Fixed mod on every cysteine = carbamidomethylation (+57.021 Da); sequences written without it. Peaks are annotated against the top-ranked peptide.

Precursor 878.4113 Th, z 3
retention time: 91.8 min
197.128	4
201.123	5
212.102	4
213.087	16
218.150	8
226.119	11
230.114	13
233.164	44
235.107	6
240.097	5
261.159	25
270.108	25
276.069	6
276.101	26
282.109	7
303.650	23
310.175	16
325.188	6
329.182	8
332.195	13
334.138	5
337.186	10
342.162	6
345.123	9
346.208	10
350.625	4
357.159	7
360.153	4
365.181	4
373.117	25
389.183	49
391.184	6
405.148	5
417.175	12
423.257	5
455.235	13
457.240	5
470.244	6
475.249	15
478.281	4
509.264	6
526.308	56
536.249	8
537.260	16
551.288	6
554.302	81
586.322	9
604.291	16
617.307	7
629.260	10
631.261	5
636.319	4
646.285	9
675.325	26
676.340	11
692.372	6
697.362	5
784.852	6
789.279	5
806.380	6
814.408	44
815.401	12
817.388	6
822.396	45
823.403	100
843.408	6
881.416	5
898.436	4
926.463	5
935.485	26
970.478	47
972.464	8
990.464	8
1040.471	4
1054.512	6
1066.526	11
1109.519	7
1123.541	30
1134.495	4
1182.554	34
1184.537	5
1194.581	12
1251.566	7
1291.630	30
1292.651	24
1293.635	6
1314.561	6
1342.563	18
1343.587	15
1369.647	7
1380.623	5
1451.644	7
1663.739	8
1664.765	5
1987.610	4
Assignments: y2 at 218.150; y3 at 346.208; y4 at 475.249; y5 at 604.291; y6 at 675.325; y7 at 822.396; y8 at 935.485; y9 at 1066.526; y10 at 1123.541; y11 at 1194.581; y12 at 1291.630; y13 at 1451.644; y15 at 1663.739; y19 2+ at 1040.471; b4 at 455.235; b5 at 554.302; b8 at 823.403; b9 at 970.478; b11 at 1182.554; b12 at 1342.563; y2-NH3 at 201.123; y3-NH3 at 329.182; y4-H2O at 457.240; b8-NH3 at 806.380; a5 at 526.308; int(VP) at 197.128; int(PN) at 212.102; int(PD) at 213.087; int(PAG) at 226.119; int(LF-CO) at 233.164; int(LF) at 261.159; int(PGD) at 270.108; int(LFA) at 332.195; int(PAGM) at 357.159; int(DFP) at 360.153; int(PDC) at 373.117; int(PGDF) at 417.175; int(PAGML) at 470.244; int(PAGMLF) at 617.307
Top hit: RSPNVPGDFPDCPAGMLFAEEQAK (fairly confident)
Molecular formula: C114H173N31O37S2; Monoisotopic mass: 2632.2050 Da; Precursor error: +2.7 ppm; Explained intensity: 62%; Bond coverage: 16 of 23; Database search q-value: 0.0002

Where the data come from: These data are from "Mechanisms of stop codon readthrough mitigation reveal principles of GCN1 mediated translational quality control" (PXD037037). Species listed for the study: Caenorhabditis elegans and Homo sapiens. Digestion: trypsin. Precursors were fragmented using HCD; instrument: Q Exactive HF.